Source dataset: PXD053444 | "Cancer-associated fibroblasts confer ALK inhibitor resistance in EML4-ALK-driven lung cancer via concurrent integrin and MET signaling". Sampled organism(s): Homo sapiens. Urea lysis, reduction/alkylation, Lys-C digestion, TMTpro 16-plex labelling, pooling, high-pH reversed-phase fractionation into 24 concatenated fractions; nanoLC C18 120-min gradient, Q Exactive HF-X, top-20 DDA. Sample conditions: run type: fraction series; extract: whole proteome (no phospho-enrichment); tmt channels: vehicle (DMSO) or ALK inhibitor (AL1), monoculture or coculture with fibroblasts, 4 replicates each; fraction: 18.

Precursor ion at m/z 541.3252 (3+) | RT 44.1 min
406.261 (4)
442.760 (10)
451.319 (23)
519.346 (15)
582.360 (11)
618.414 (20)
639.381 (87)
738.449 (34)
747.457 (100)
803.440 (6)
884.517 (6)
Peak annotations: 451.32 = y1 +K[TMTpro], 582.36 = y2 +M, 639.38 = y3 +G, 738.45 = y4 +V, 406.26 = b1 +[TMTpro]-T, 519.35 = b2 +L, 618.41 = b3 +V, 747.46 = b4 +E, 884.52 = b5 +H, 442.76 = b5++
Best candidate: [TMTpro]-TLVEHVGMK[TMTpro] 0.99
Modified residues: a TMTpro tag on the N-terminus and a TMTpro tag on K9
Calculated monoisotopic mass: 1620.9518 Da
Precursor mass error: +1.2 ppm
Explained intensity: 98%
Cleavages seen: 8 of 8
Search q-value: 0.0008
From protein: Pumilio homolog 3 (PUM3, Q15397)
Location: 580-588
Neutral mass: 1620.954 Da
Stretches of unproven order: none